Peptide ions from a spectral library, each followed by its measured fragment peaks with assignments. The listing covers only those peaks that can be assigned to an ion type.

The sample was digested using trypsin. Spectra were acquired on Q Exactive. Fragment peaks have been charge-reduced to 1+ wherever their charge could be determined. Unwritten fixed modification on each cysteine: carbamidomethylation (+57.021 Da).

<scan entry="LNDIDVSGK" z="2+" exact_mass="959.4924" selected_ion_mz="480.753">
<peak_list>
  <ion m_z="129.1020" ab="58" annotation="y1-H2O"/>
  <ion m_z="130.0861" ab="28" annotation="y1-NH3"/>
  <ion m_z="147.1122" ab="38" annotation="y1"/>
  <ion m_z="186.1237" ab="8" annotation="y2-H2O"/>
  <ion m_z="187.1070" ab="22" annotation="y2-NH3"/>
  <ion m_z="200.1387" ab="15" annotation="a2"/>
  <ion m_z="201.1226" ab="26" annotation="int(DI-CO)"/>
  <ion m_z="202.0813" ab="5" annotation="int(ND-CO)"/>
  <ion m_z="204.1338" ab="39" annotation="y2"/>
  <ion m_z="211.1071" ab="32" annotation="b2-NH3"/>
  <ion m_z="215.1018" ab="8" annotation="int(DV)"/>
  <ion m_z="228.1336" ab="30" annotation="b2"/>
  <ion m_z="229.1177" ab="18" annotation="int(DI)"/>
  <ion m_z="230.0763" ab="21" annotation="int(ND)"/>
  <ion m_z="273.1557" ab="5" annotation="y3-H2O"/>
  <ion m_z="291.1654" ab="100" annotation="y3"/>
  <ion m_z="326.1329" ab="15" annotation="b3-NH3"/>
  <ion m_z="343.1601" ab="29" annotation="b3"/>
  <ion m_z="344.1427" ab="31" annotation="int(DID)"/>
  <ion m_z="390.2332" ab="52" annotation="y4"/>
  <ion m_z="443.2136" ab="6" annotation="int(DIDV)"/>
  <ion m_z="458.1899" ab="18" annotation="int(NDID)"/>
  <ion m_z="505.2609" ab="69" annotation="y5"/>
  <ion m_z="618.3438" ab="30" annotation="y6"/>
  <ion m_z="733.3707" ab="55" annotation="y7"/>
  <ion m_z="830.3885" ab="19" annotation="y8-NH3"/>
  <ion m_z="847.4131" ab="41" annotation="y8"/>
</peak_list>
</scan>
Estimated confidence: high, 99%

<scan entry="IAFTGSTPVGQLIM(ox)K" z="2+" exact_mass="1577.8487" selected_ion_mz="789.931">
<peak_list>
  <ion m_z="101.0711" ab="5" annotation="Q immonium"/>
  <ion m_z="120.0805" ab="100" annotation="F immonium"/>
  <ion m_z="129.1018" ab="25" annotation="y1-H2O"/>
  <ion m_z="130.0856" ab="12" annotation="y1-NH3"/>
  <ion m_z="147.1123" ab="21" annotation="y1"/>
  <ion m_z="157.1330" ab="21" annotation="a2"/>
  <ion m_z="159.0763" ab="6" annotation="int(TG)"/>
  <ion m_z="169.1334" ab="8" annotation="int(PV-CO)"/>
  <ion m_z="185.1275" ab="43" annotation="b2"/>
  <ion m_z="186.0873" ab="8" annotation="int(GQ)"/>
  <ion m_z="197.1279" ab="12" annotation="int(PV)"/>
  <ion m_z="199.1065" ab="7" annotation="int(TP)"/>
  <ion m_z="219.1117" ab="7" annotation="int(AF)"/>
  <ion m_z="221.1276" ab="18" annotation="int(FT-CO)"/>
  <ion m_z="231.1118" ab="8" annotation="int(FT-H2O)"/>
  <ion m_z="249.1225" ab="16" annotation="int(FT)"/>
  <ion m_z="276.1351" ab="5" annotation="y2-H2O"/>
  <ion m_z="294.1466" ab="20" annotation="y2"/>
  <ion m_z="332.1960" ab="10" annotation="b3"/>
  <ion m_z="382.2087" ab="9" annotation="int(PVGQ)"/>
  <ion m_z="407.2314" ab="8" annotation="y3"/>
  <ion m_z="415.2365" ab="5" annotation="b4-H2O"/>
  <ion m_z="495.2888" ab="11" annotation="int(PVGQL)"/>
  <ion m_z="520.3132" ab="9" annotation="y4"/>
  <ion m_z="641.3914" ab="7" annotation="y6-CH4SO"/>
  <ion m_z="705.3937" ab="18" annotation="y6"/>
  <ion m_z="837.5164" ab="31" annotation="y8-CH4SO"/>
  <ion m_z="901.5131" ab="63" annotation="y8"/>
</peak_list>
</scan>
Estimated confidence: high, 99%

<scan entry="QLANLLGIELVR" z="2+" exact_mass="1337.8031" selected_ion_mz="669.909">
<peak_list>
  <ion m_z="101.0711" ab="7" annotation="a1"/>
  <ion m_z="175.1188" ab="21" annotation="y1"/>
  <ion m_z="186.0872" ab="21" annotation="int(AN)"/>
  <ion m_z="214.1542" ab="40" annotation="a2"/>
  <ion m_z="224.1396" ab="12" annotation="b2-H2O"/>
  <ion m_z="225.1232" ab="12" annotation="b2-NH3"/>
  <ion m_z="242.1503" ab="22" annotation="b2"/>
  <ion m_z="295.1754" ab="11" annotation="b3-H2O"/>
  <ion m_z="296.1593" ab="6" annotation="b3-NH3"/>
  <ion m_z="299.1692" ab="7" annotation="int(LAN)"/>
  <ion m_z="300.1554" ab="5" annotation="int(GIE)"/>
  <ion m_z="313.1835" ab="9" annotation="b3"/>
  <ion m_z="370.2393" ab="5" annotation="y3-NH3"/>
  <ion m_z="387.2706" ab="5" annotation="y3"/>
  <ion m_z="409.2191" ab="12" annotation="b4-H2O"/>
  <ion m_z="410.2021" ab="17" annotation="b4-NH3"/>
  <ion m_z="516.3128" ab="9" annotation="y4"/>
  <ion m_z="523.2841" ab="44" annotation="b5-NH3"/>
  <ion m_z="629.3905" ab="9" annotation="y5"/>
  <ion m_z="686.4169" ab="100" annotation="y6"/>
  <ion m_z="799.4989" ab="61" annotation="y7"/>
  <ion m_z="912.5869" ab="14" annotation="y8"/>
  <ion m_z="1026.6125" ab="18" annotation="y9"/>
  <ion m_z="1097.6638" ab="36" annotation="y10"/>
</peak_list>
</scan>
Estimated confidence: high, 99%